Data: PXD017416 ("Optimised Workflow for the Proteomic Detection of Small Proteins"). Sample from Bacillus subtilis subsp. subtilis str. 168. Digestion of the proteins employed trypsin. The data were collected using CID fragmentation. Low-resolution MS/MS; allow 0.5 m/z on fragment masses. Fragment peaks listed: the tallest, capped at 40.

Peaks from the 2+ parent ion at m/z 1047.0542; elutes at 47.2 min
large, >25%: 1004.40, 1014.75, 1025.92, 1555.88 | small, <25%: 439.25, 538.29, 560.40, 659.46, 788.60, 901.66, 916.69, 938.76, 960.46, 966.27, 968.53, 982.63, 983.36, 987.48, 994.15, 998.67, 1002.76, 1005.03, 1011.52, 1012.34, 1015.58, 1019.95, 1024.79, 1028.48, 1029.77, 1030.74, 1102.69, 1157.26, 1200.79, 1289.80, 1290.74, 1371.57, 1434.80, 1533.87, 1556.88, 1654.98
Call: PVEIVPEEGIEIEVPSQTK
Est. probability: 99%
Other contenders: none in contention
Mods: none | Chemical formula: C93H153N21O33 | Intensity explained: 41% | Peptide ends: one end was not made by the enzyme | Stretches of unproven order: V2-I4, P6-E8, G9-I10, P15-K19
Peak assignments:
y5: 560.40
y6: 659.46
y7: 788.60
y8: 901.66
y9: 1030.74
y11: 1200.79
y14: 1555.88
y15: 1654.98
y18 2+: 998.67
b4: 439.25
b5: 538.29
b13: 1434.80
b14: 1533.87
y14 isotope: 1556.88